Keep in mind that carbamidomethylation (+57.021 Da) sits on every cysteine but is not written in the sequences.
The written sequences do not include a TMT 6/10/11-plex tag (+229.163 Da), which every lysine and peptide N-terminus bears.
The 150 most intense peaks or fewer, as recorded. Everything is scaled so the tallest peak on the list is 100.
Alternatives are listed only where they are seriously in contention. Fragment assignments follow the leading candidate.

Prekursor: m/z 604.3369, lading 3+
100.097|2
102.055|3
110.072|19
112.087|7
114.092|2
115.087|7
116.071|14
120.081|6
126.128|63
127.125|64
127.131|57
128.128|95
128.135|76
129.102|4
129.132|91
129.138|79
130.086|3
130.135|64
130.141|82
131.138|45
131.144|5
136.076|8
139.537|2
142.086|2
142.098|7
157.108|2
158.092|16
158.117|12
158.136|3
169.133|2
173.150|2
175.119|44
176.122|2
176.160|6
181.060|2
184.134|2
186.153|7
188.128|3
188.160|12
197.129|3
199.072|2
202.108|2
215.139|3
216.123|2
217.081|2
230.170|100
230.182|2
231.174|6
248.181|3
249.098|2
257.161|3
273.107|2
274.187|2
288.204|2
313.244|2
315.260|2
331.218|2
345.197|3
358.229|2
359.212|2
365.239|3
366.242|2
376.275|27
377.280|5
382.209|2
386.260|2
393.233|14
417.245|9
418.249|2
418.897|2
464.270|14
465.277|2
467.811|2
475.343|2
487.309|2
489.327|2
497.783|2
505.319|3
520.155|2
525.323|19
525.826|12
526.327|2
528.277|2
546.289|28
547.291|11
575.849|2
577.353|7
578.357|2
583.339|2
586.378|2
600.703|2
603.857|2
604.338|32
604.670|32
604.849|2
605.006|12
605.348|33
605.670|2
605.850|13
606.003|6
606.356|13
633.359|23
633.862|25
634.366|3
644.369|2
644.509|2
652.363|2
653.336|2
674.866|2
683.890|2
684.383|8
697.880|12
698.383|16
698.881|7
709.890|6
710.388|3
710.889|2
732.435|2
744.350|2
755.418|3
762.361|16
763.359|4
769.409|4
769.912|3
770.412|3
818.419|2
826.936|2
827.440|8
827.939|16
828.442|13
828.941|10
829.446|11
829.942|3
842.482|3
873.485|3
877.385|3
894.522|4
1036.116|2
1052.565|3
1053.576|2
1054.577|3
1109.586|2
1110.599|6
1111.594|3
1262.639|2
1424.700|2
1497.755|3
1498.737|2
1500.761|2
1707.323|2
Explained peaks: 175.12 = y1 +R | 274.19 = y2 +V | 417.25 = y3 +E[+14.0157] | 546.29 = y4 +E | 762.36 = y6 +TD | 877.39 = y7 +D | 709.89 = y10(2+) +ALK | 393.23 = b1 +Y | 464.27 = b2 +A | 577.35 = b3 +L | 467.81 = b4(2+) +K | 525.32 = b5(2+) +D | 575.85 = b6(2+) +T | 633.36 = b7(2+) +D | 697.88 = b8(2+) +E | 769.41 = b9(2+) +E[+14.0157] | 157.11 = y1-H2O | 158.09 = y1-NH3 | 257.16 = y2-NH3 | 528.28 = y4-H2O | 744.35 = y6-H2O | 365.24 = a1 | 604.34 = precursor(3+) | 586.38 = int(LKD) | 102.06 = immonium E | 112.09 = immonium R-NH3 | 136.08 = immonium Y | 230.17 = whole tag | 126.13 = reporter | 127.13 = reporter | 127.13 = reporter | 128.13 = reporter | 128.14 = reporter | 129.13 = reporter | 129.14 = reporter | 130.14 = reporter | 130.14 = reporter | 131.14 = reporter | 131.14 = reporter | 176.12 = y1 iso1 | 231.17 = whole tag iso1 | 418.25 = y3 iso1 | 465.28 = b2 iso1 | 525.83 = b5(2+) iso1 | 526.33 = b5(2+) iso2 | 547.29 = y4 iso1 | 578.36 = b3 iso1 | 604.67 = precursor(3+) iso1 | 605.01 = precursor(3+) iso2 | 633.86 = b7(2+) iso1 | 634.37 = b7(2+) iso2 | 698.38 = b8(2+) iso1 | 698.88 = b8(2+) iso2 | 710.39 = y10(2+) iso1 | 710.89 = y10(2+) iso2 | 763.36 = y6 iso1 | 769.91 = b9(2+) iso1 | 770.41 = b9(2+) iso2
Possible sequences:
  YALKDTDEE[+14.0157]VR: very likely, 90%
Chemical formula: C74[13C]8H133N17[15N]2O26; Matched intensity: 75%; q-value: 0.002; Neutral mass: 1809.989 Da; Order taken from the database: none

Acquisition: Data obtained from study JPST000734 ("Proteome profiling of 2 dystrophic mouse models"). Organism: Mus musculus. Sample conditions: strain: C57BL/6 background; material: tibialis anterior muscle; health: mixed: healthy and Duchenne muscular dystrophy models; multiplexed genotypes: wild type, mdx, mdx52 (3 mice each); fraction: IEF fraction 56. For digestion, trypsin was used. The instrument was Q Exactive, and the fragmentation method was HCD.